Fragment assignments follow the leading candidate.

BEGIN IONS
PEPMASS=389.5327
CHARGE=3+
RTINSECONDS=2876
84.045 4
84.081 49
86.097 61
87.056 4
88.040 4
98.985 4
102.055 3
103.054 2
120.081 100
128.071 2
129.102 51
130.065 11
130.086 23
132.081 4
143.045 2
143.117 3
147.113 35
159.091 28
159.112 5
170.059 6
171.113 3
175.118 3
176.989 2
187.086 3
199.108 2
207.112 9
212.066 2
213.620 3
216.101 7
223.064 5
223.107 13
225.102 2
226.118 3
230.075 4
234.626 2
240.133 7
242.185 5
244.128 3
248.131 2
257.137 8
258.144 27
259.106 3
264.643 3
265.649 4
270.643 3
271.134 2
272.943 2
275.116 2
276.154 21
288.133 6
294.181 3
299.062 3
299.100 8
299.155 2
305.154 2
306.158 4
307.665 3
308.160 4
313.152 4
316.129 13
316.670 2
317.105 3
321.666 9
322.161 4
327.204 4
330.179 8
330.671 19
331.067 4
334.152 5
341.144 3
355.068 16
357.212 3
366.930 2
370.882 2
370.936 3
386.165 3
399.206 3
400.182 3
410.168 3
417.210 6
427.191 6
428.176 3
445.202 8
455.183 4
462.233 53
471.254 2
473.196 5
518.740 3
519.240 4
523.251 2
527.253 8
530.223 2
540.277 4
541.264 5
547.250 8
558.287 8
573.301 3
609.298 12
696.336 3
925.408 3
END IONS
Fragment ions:
147.113: y1 +K
276.154: y2 +E
462.233: y3 +W
609.298: y4 +F
305.154: y4++
696.336: y5 +S
925.408: y7 +DN
527.253: y8++ +K
242.185: b2 +LK
357.212: b3 +D
471.254: b4 +N
558.287: b5 +S
129.102: y1-H2O
130.086: y1-NH3
258.144: y2-H2O
445.202: y3-NH3
223.107: y3-NH3++
518.740: y8-NH3++
540.277: b5-H2O
541.264: b5-NH3
270.643: b5-H2O++
271.134: b5-NH3++
230.075: internal DN
244.128: internal KD
288.133: internal WE-CO
306.158: internal FW-CO
316.129: internal WE
334.152: internal FW
84.045: immonium E-H2O
84.081: immonium K-NH3
86.097: immonium L/I
87.056: immonium N
88.040: immonium D
102.055: immonium E
120.081: immonium F
159.091: immonium W
Ranked matches: {"LKDNSFWEK": "99%"}
Molecular formula: C54H79N13O16
Calculated mass: 1165.5768 Da
Precursor error: -0.4 ppm
Share of listed intensity explained: 68%
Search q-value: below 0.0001
Protein's organism: Bacillus atrophaeus
Observed mass: 1165.576 Da
Order not shown by the fragments: none

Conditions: This one is from Bacillus atrophaeus ATCC 9372. Shotgun proteomics was used to catalogue the proteome of Bacillus atrophaeus spores, a biological indicator used to test decontamination procedures. Four spore protein samples were analysed. Recorded for this sample: strain: ATCC 9372; material: spores; extract: SDS-PAGE single band, trypsin digest. Digestion enzyme: trypsin. Source instrument: Q Exactive HF.